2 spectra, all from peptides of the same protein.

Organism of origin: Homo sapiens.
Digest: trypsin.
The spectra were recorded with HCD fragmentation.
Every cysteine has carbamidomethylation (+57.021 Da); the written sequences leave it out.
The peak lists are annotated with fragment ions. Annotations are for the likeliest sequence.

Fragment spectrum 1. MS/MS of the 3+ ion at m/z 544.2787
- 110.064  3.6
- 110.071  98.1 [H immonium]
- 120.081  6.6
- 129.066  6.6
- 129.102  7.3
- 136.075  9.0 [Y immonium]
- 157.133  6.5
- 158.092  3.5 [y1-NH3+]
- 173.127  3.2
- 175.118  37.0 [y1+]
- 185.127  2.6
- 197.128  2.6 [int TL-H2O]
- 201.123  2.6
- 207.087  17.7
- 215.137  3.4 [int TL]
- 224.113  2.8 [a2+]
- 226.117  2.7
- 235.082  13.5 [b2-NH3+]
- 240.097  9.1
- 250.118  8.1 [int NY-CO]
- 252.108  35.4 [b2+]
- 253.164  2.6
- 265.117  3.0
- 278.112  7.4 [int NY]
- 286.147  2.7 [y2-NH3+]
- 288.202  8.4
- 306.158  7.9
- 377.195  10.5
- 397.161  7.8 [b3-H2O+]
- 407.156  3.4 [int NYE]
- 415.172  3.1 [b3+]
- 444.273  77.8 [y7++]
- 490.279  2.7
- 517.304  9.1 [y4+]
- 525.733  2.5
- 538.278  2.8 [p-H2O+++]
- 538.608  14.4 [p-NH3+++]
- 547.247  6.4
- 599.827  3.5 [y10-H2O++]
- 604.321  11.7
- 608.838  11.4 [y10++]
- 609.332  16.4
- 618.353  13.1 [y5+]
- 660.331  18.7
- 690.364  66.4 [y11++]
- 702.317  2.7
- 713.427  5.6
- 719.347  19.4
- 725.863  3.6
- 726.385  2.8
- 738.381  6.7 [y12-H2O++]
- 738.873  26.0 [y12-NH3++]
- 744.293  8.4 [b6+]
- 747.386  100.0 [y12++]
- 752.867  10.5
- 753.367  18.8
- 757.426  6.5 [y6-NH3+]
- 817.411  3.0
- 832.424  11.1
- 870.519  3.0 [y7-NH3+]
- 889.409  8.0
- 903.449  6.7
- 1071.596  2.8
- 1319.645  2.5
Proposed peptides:
#1 HNYEAELRTTLQR: almost certain, 99%

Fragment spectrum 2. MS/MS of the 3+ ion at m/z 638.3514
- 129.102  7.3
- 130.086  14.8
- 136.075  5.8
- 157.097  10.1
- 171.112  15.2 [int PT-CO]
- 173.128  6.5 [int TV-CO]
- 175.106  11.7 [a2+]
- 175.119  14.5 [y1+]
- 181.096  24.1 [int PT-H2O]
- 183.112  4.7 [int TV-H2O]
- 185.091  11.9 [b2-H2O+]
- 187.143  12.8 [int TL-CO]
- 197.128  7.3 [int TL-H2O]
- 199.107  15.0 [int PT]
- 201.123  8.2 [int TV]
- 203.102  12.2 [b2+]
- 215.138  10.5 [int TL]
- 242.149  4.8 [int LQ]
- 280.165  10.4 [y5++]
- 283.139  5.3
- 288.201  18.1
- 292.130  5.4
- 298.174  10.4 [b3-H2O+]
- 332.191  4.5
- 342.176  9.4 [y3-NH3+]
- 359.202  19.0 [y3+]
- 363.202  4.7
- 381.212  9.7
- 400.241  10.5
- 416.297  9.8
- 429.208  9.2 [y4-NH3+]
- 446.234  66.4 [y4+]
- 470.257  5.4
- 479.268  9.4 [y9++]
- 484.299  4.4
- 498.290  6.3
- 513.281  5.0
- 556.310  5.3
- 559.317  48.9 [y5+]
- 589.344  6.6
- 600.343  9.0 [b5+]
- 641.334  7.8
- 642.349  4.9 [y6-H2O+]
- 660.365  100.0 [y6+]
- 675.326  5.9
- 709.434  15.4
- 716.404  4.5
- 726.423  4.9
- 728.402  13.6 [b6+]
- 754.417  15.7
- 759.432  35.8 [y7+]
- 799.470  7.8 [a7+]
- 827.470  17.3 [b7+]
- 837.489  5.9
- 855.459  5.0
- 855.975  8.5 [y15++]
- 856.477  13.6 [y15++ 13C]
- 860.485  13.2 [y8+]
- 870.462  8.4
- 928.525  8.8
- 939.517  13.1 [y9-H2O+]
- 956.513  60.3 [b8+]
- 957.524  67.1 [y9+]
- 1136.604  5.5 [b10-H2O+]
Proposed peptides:
#1 TTLQRQVEPTVTISPSR: almost certain, 99%

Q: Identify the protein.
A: HLA class II histocompatibility antigen, DQ beta 2 chain (HLA-DQB2, P05538).

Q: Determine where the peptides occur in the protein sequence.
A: HNYEAELRTTLQR (112-124), TTLQRQVEPTVTISPSR (120-136).

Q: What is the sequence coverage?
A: Coverage 9% (25/268 residues).